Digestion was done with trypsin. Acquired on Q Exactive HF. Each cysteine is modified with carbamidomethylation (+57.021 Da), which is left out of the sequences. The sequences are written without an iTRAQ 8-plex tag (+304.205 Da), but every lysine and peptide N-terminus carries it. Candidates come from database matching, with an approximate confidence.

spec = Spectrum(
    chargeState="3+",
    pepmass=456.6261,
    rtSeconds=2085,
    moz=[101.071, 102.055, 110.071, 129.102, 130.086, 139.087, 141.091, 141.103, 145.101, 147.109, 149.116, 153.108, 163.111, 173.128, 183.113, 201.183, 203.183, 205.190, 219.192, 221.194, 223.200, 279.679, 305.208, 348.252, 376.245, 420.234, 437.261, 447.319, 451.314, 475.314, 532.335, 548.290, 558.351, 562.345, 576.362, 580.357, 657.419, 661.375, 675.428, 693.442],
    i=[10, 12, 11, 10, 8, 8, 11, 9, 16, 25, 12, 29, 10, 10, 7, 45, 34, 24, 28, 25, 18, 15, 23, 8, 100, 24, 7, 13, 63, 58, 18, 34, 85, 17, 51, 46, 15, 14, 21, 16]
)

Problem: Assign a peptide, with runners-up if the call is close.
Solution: AVTVIEK (0.99)

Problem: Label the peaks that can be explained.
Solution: 376.245 -> b1 | 558.351 -> b3-H2O | 451.314 -> y1 | 475.314 -> b2 | 576.362 -> b3 | 580.357 -> y2 | 305.208 -> intact tag | 675.428 -> b4 | 562.345 -> y2-H2O | 693.442 -> y3 | 657.419 -> b4-H2O | 447.319 -> a2 | 102.055 -> imm. E | 348.252 -> a1

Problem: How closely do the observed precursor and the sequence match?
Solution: m/z (calc) = 456.6288; error = -5.9 ppm.

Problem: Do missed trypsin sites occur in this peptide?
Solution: Missed cleavages: none.

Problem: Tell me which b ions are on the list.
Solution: b1, b2, b3 and b4.

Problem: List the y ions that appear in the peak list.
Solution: y1, y2 and y3.